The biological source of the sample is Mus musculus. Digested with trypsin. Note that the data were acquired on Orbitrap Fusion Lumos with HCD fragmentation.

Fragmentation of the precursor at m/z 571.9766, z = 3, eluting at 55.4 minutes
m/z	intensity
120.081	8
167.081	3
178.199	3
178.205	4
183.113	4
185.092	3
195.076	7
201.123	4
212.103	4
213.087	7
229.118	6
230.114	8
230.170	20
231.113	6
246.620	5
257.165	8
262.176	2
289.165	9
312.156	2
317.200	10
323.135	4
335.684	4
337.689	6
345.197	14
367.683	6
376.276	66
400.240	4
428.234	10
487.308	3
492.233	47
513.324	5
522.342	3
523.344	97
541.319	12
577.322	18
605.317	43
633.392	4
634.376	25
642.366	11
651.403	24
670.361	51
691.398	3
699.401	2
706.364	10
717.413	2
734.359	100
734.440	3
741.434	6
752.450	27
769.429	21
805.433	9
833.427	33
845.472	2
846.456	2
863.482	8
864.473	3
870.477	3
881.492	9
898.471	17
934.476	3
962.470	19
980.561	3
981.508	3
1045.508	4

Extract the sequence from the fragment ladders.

The precursor m/z of 571.9766 at charge 3+ translates to a neutral mass of 1712.908 Da.

Stepping through the y ions from the C-terminus, beginning from water plus a proton (19.018):
y1 376.276: +357.258 = K(+229.16)
y2 523.344: +147.068 = F
y3 651.403: +128.059 = Q
y4 752.450: +101.047 = T
y5 881.492: +129.042 = E
y6 980.561: +99.069 = V
The last y ion falls 733.35 short of MH+, which corresponds to a stretch that the mass alone does not identify

b-ion series, N-terminus onward, starting at 1.007 (a proton):
b1 345.197: +344.190 = D with the terminal +229.16
b2 492.233: +147.036 = M(+15.99)
b3 605.317: +113.084 = L/I
b4 734.359: +129.042 = E
b5 833.427: +99.068 = V
b6 962.470: +129.043 = E

The match is [+229.1629]-DM[+15.9949]IEVETQFK[+229.1629] (calculated mass 1712.906 Da). Note that the steps do not separate L from I.

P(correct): 0.99
Matched peaks: imm F = 120.081, internal EV-CO = 201.123, internal TQ-H2O = 212.103, internal EV = 229.118, internal TQ = 230.114, intact tag = 230.170, y_2²⁺ = 262.176, a_1 = 317.200, b_1 = 345.197, y_1 = 376.276, b_2-CH4SO = 428.234, b_2 = 492.233, y_2 = 523.344, b_3-CH4SO = 541.319, a_3 = 577.322, b_3 = 605.317, y_3-H2O = 633.392, y_3-NH3 = 634.376, y_3 = 651.403, b_4-CH4SO = 670.361, a_4 = 706.364, b_4 = 734.359, y_4-H2O = 734.440, y_4 = 752.450, b_5-CH4SO = 769.429, a_5 = 805.433, b_5 = 833.427, y_5-H2O = 863.482, y_5-NH3 = 864.473, y_5 = 881.492, b_6-CH4SO = 898.471, a_6 = 934.476, b_6 = 962.470, y_6 = 980.561, b_7-H2O = 1045.508